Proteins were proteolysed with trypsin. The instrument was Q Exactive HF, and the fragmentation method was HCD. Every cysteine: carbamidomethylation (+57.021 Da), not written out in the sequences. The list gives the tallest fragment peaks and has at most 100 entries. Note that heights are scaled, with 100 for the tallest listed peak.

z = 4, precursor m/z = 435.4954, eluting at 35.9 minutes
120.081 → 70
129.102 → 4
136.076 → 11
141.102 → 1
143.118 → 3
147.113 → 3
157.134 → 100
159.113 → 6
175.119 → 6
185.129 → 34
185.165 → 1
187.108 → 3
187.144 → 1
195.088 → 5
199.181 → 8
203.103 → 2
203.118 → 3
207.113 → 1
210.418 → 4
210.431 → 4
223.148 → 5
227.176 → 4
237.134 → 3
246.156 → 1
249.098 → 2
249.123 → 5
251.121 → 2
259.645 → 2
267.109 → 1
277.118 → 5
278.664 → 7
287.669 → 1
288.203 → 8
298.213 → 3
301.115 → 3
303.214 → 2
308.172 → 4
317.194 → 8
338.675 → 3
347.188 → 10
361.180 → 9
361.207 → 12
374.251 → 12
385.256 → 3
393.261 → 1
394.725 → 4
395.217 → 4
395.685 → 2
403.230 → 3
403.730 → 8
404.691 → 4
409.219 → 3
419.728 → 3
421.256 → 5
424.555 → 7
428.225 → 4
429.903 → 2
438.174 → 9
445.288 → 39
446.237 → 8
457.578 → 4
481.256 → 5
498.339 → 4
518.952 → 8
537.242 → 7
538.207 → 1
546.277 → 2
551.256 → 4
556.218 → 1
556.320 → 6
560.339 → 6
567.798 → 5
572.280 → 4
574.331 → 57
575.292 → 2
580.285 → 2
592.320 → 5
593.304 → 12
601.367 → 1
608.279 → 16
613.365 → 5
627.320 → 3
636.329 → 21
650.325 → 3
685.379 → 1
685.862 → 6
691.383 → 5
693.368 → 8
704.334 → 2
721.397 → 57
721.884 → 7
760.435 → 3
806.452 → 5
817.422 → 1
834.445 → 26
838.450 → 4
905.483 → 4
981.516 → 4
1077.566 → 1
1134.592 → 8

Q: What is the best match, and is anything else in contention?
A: ALLAVHGNEIFEAARK
Match probability: 0.99

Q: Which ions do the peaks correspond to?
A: 157.134 a2, 120.081 imm F, 574.331 y5, 721.397 y6, 445.288 y4, 185.129 b2, 636.329 y11++, 374.251 y3, 361.207 y6++, 438.174 HGNE internal, 199.181 LL-CO internal, 518.952 y14+++, 1134.592 y10, 424.555 y11+++, 278.664 y5-H2O++, 685.862 y12++, 556.320 y5-H2O, 481.256 y13+++, 277.118 FE internal, 249.123 FE-CO internal, 567.798 y10++, 223.148 y4++, 421.256 LAVH internal, 195.088 HG internal, 129.102 y1-H2O, 227.176 LL internal, 457.578 y12+++, 428.225 EAAR internal, 905.483 b9, 308.172 AVH internal, 627.320 y11-H2O++, 237.134 VH internal, 301.115 GNE internal, 147.113 y1, 298.213 b3, 303.214 y2, 287.669 y5++, 1077.566 y9